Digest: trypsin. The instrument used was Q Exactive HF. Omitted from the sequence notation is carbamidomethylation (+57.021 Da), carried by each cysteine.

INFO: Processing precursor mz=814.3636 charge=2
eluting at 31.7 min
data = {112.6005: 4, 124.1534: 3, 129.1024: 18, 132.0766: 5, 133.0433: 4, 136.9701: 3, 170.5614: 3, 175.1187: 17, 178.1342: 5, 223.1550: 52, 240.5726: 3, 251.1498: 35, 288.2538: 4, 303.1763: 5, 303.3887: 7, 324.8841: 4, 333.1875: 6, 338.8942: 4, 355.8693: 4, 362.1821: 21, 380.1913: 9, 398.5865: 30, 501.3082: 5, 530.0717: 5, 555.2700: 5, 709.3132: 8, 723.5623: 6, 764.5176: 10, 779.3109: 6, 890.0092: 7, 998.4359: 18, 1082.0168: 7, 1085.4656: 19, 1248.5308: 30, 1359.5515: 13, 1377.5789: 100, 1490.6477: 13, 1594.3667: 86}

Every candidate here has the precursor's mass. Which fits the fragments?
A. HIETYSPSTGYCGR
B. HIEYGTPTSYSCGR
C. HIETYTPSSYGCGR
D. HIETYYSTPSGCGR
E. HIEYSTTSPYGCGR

Choice E (HIEYSTTSPYGCGR). b and y ions that find a matching peak: 6 for A, 7 for B, 6 for C, 6 for D and 9 for E.

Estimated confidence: high
Explained peaks:
mz,ion
175.1187,y1
709.3132,y6
998.4359,y9
1085.4656,y10
1248.5308,y11
1377.5789,y12
1490.6477,y13
251.1498,b2
380.1913,b3
779.3109,y7-NH3
1359.5515,y12-H2O
362.1821,b3-H2O
223.1550,a2
133.0433,imm(C(cam))